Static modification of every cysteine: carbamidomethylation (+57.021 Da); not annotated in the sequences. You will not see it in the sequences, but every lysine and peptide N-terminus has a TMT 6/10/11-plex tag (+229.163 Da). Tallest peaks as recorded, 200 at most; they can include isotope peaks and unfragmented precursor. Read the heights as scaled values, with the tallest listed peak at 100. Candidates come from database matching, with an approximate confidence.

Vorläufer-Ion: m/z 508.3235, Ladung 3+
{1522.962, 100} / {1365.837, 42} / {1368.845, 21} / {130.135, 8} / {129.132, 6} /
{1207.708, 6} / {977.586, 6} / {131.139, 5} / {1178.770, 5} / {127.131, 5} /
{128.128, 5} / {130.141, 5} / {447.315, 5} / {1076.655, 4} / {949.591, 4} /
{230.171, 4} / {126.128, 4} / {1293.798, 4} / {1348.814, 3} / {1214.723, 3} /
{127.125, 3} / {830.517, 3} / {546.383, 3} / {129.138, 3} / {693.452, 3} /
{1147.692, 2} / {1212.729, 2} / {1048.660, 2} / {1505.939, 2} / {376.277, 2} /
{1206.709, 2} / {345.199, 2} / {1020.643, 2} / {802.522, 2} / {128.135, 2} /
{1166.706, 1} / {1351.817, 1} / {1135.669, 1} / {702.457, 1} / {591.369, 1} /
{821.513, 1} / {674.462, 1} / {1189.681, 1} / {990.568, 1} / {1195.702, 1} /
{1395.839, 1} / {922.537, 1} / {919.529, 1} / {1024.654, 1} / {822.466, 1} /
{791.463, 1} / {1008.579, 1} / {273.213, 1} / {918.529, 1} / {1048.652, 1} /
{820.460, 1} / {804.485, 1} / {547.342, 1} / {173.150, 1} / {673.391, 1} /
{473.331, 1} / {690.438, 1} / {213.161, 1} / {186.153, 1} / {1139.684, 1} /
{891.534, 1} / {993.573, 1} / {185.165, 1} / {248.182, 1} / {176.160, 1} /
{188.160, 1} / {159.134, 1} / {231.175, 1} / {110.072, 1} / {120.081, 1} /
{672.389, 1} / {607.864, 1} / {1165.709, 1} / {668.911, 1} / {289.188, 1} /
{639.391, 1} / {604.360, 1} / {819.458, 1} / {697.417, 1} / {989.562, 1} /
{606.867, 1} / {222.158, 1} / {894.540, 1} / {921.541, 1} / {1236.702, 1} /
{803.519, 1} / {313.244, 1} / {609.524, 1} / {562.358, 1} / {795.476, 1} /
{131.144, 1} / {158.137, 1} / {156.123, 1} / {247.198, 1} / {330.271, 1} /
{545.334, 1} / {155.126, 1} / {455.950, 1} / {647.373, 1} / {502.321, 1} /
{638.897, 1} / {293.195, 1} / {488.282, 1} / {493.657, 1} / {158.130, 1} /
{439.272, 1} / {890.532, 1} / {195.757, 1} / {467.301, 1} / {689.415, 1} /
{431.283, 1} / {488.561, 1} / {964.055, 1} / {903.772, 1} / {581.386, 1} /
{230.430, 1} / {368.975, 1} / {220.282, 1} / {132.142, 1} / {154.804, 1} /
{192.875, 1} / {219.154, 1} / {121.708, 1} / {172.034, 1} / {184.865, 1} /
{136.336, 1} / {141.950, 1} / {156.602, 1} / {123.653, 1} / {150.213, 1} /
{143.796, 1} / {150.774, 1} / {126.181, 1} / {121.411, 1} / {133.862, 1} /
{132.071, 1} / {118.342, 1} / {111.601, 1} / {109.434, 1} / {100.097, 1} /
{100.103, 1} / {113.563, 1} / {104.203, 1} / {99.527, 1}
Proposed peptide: DKQFVAK
Confidence: confident, 99%
Competing matches: none found
Modifications: only the fixed ones
Elemental formula: C62[13C]12H122N13[15N]3O17
Monoisotopic mass: 1521.9487 Da
Precursor error: -0.1 ppm
Share of listed intensity explained: 63%
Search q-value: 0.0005
From protein: Staphylococcal nuclease domain-containing protein 1 (Snd1, Q78PY7)
Protein's organism: Mus musculus
Precursor neutral mass: 1521.949 Da
Order not shown by the fragments: none
Fragment ions:
120.081 F immonium
126.128 tag reporter
127.125 tag reporter
127.131 tag reporter
128.128 tag reporter
128.135 tag reporter
129.132 tag reporter
129.138 tag reporter
130.135 tag reporter
130.141 tag reporter
131.139 tag reporter
131.144 tag reporter
132.142 tag reporter+i
230.171 tag ion
231.175 tag ion+i
345.199 b1
376.277 y1
447.315 y2
502.321 prec-H2O^3
546.383 y3
674.462 a2
693.452 y4
702.457 b2
802.522 a3
803.519 a3+i
804.485 y5-NH3
821.513 y5
830.517 b3
949.591 a4
977.586 b4
1048.660 a5
1076.655 b5
1147.692 b6
1178.770 y6
1522.962 prec

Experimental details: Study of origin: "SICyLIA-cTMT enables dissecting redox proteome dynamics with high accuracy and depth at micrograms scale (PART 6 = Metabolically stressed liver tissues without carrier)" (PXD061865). Sample origin: Mus musculus. Proteins were proteolysed with trypsin. Note that the instrument was Orbitrap Fusion Lumos. Processing: isotope clusters collapsed and converted to charge 1; other peaks left as measured.